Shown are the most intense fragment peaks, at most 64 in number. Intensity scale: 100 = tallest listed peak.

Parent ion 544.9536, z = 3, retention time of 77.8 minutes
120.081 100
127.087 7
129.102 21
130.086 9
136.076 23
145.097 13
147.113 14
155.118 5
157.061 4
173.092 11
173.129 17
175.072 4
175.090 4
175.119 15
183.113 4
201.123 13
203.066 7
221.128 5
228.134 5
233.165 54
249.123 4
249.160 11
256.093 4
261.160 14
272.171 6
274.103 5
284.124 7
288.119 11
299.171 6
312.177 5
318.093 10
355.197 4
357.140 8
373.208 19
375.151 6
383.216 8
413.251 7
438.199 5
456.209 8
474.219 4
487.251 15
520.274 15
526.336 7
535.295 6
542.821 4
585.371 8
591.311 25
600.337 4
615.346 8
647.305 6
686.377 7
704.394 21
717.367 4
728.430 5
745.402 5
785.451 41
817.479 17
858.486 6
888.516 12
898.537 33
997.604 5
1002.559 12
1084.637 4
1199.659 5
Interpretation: LSSDDLNALIAHAHR 99%
Chemical formula: C69H113N23O23
Mass error: +0.6 ppm
Bond coverage: 10 of 14
Source protein: MICOS complex subunit MIC60 (immt, A0A8C4DWH4)
Residues: 408-422
Order taken from the database: L1-S2, S3-L6
Ion assignments:
173.13 a_2
175.12 y_1
183.11 b_2-H2O
201.12 b_2
299.17 int. LNA
312.18 y_2
318.09 int. SDD
383.22 y_3
520.27 y_4
591.31 y_5
704.39 y_6
817.48 y_7
888.52 y_8
1002.56 y_9

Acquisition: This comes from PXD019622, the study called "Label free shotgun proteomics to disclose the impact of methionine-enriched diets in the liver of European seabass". Organism: Dicentrarchus labrax. Recorded for this sample: material: liver; time: 85 days of feeding. The proteins were cleaved with trypsin. The spectra were recorded on Q Exactive.